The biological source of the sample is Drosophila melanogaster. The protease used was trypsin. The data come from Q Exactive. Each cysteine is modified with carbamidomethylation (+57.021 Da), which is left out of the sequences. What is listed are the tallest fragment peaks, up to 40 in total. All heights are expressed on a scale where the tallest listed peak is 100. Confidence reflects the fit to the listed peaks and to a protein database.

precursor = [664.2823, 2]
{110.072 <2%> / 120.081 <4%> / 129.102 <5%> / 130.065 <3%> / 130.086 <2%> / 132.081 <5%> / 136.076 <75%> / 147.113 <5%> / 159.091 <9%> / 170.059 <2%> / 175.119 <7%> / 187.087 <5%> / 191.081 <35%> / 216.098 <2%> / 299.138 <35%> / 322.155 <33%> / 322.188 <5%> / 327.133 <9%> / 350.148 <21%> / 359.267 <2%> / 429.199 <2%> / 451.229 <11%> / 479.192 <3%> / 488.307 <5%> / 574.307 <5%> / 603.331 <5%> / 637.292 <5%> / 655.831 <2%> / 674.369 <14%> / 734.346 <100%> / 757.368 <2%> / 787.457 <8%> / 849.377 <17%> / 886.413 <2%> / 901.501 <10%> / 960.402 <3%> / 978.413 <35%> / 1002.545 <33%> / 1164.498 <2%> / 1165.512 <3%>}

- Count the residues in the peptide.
  Its length is 10 residues.

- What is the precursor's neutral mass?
  1326.550 Da, found by subtracting 1.00728 from the m/z and multiplying the difference by 2.

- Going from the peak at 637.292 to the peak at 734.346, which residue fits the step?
  Observed difference: 97.054. Matching residue: proline (P). Residue mass: 97.053.

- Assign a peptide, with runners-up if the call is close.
  * YWEDPADEFR | 99%

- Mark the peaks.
  120.08: imm(F)
136.08: imm(Y)
159.09: imm(W)
175.12: y1
322.16: a2
322.19: y2
350.15: b2
451.23: y3
479.19: b3
637.29: y5
734.35: y6
849.38: y7
960.40: y8-H2O
978.41: y8
1164.50: y9
Probable co-eluting peptide: YYTNLADELVK, charge 2, m/z 664.84; its peaks: y1 147.11, b2 327.13, y3 359.27, y4 488.31, y5 603.33, y6 674.37, y7 787.46, y8 901.50, y9 1002.55